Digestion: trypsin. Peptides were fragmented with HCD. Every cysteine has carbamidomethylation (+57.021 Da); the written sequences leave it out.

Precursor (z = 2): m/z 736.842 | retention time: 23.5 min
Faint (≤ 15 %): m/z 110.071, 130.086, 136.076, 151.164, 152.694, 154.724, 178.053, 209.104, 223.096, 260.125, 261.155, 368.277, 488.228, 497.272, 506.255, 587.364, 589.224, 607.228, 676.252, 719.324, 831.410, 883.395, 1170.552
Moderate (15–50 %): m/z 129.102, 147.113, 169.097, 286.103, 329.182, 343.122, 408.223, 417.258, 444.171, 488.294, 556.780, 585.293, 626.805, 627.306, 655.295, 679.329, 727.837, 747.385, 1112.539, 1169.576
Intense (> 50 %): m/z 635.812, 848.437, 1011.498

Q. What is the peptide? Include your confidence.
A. DSTGTYTCVARNK (confidence 99%)

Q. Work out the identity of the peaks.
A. 147.113 y1+; 261.155 y2+; 417.258 y3+; 488.294 y4+; 587.364 y5+; 747.385 y6+; 848.437 y7+; 1011.498 y8+; 506.255 y8++; 1112.539 y9+; 556.780 y9++; 1169.576 y10+; 585.293 y10++; 635.812 y11++; 679.329 y12++; 129.102 y1-H2O+; 130.086 y1-NH3+; 831.410 y7-NH3+; 626.805 y11-H2O++; 627.306 y11-NH3++; 286.103 b3-H2O+; 343.122 b4-H2O+; 444.171 b5-H2O+; 607.228 b6-H2O+; 727.837 precursor-H2O++; 260.125 internal TGT; 136.076 Imm-Y

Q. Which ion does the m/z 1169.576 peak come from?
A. At m/z 1169.576: y10+, corresponding to the last 10 residues (GTYTCVARNK), charge 1+.